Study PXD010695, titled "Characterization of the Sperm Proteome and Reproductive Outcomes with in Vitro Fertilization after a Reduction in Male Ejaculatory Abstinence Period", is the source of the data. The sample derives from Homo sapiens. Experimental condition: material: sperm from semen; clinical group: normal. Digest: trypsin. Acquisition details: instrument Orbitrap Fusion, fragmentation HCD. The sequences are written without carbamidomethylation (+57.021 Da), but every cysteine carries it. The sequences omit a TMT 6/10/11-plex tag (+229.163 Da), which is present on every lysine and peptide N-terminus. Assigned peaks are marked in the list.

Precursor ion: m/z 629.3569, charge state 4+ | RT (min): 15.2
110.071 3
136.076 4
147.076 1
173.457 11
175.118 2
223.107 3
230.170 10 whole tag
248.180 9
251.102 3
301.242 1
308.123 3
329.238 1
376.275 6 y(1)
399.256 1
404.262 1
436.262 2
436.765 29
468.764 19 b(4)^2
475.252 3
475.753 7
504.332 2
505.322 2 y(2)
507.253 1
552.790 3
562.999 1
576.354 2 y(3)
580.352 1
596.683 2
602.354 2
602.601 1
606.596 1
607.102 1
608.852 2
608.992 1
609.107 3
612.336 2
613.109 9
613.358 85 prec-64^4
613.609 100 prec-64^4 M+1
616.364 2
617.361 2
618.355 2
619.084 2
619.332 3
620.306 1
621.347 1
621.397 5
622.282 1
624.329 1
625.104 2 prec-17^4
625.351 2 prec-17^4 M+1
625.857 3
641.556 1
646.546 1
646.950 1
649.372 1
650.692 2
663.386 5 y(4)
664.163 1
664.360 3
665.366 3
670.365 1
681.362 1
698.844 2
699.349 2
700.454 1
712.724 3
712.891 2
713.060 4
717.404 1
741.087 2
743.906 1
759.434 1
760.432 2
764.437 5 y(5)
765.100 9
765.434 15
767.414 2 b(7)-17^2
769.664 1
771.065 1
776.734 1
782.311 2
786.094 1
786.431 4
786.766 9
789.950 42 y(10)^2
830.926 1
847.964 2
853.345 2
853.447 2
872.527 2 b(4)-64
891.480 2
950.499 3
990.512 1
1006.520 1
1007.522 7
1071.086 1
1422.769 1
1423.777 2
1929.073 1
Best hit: M[Oxidation]KSDPCKSLTSAEK
Reliability: good, 90%
PTMs: oxidation on M1 | Molecular formula: C96[13C]16H192N22[15N]4O33S2 | Monoisotopic mass: 2513.4005 Da | Precursor error: -0.8 ppm | Cleavages seen: 6 of 13 | Protein's organism: Homo sapiens | Observed mass: 2513.398 Da